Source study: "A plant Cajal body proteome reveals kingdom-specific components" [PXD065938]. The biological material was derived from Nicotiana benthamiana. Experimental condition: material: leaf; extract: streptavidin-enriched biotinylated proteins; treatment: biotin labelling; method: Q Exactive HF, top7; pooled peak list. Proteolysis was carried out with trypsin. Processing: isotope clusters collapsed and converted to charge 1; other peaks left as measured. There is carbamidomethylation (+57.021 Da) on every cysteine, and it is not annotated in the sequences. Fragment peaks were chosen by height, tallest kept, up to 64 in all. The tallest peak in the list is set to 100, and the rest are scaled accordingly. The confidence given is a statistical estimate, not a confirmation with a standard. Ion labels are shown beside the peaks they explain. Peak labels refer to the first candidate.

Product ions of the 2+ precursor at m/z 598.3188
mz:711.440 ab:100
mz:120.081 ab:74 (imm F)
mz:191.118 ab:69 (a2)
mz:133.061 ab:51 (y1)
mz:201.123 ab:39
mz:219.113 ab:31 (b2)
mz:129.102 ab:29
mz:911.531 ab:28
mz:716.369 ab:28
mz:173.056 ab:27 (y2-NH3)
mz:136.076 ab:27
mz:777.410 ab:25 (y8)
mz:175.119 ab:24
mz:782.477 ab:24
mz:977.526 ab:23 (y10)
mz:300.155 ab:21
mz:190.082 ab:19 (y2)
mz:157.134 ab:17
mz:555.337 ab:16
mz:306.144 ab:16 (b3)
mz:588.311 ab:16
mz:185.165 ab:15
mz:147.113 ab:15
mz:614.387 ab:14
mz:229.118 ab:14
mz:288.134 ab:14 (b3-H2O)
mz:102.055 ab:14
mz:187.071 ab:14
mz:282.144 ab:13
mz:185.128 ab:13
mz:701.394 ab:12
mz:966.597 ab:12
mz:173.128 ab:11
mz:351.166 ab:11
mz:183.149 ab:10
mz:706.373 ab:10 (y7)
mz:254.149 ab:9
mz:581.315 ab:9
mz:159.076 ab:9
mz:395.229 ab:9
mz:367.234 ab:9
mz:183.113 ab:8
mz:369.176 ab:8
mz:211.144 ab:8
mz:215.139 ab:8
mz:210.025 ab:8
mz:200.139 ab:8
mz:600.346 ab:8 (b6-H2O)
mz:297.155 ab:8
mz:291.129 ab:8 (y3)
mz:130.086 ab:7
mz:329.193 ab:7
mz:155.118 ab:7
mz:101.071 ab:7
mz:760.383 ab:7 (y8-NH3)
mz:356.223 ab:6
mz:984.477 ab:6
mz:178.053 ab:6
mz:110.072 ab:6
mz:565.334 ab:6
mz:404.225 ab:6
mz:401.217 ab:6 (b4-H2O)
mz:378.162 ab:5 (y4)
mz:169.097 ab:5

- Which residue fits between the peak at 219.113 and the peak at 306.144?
  Observed difference: 87.031. Matching residue: serine (S). Residue mass: 87.032.

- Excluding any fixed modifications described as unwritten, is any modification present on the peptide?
  No, none to report.

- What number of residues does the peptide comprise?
  Number of residues: 12.

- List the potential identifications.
  AFSLAKSLSTGN [near certain, 99%]

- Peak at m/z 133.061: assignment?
  The peak at m/z 133.061 comes from y1, that is, the last residue (N), charge 1+.